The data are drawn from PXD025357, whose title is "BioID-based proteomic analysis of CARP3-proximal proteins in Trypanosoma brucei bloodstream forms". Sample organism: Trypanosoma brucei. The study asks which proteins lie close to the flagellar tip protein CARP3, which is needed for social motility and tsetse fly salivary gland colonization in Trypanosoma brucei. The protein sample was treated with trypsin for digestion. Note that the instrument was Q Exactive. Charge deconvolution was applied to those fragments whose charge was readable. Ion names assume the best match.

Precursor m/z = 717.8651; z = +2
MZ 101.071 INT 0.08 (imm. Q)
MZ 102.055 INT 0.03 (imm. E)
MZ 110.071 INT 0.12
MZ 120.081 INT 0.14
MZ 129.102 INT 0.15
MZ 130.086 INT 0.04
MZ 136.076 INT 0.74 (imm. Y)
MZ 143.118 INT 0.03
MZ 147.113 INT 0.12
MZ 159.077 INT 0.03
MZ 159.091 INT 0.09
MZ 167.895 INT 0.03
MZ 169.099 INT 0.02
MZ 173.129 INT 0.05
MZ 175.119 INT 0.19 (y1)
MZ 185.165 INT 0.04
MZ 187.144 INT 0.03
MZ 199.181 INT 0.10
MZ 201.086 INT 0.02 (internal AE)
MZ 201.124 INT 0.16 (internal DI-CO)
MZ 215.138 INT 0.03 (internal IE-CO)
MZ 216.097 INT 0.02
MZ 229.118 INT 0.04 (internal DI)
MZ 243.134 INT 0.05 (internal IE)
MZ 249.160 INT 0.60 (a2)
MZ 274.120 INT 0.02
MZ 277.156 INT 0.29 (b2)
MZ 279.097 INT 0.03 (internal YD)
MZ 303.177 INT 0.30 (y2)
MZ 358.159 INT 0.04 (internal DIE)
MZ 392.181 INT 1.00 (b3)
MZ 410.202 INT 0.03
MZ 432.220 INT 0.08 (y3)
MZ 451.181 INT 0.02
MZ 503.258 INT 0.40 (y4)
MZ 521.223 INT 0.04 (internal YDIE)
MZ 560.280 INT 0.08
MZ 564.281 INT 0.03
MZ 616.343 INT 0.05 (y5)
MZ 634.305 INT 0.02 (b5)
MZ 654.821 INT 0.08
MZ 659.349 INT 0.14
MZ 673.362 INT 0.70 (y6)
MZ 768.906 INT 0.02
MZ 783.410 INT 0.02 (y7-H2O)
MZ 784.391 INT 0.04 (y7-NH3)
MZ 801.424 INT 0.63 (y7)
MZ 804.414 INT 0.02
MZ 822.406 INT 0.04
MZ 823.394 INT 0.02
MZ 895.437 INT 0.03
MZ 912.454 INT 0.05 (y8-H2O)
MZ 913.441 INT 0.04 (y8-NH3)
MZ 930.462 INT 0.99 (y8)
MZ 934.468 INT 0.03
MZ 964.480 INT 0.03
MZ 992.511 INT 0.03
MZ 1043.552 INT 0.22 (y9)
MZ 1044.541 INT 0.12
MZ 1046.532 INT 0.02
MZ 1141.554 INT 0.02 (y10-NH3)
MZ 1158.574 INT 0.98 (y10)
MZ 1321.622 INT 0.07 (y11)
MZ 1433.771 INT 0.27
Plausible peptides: {"IYDIEQGIAEQR": "99%"}
Modified residues: none | Elemental formula: C62H99N17O22 | Bond coverage: 11 of 11 | Measured neutral mass: 1433.716 Da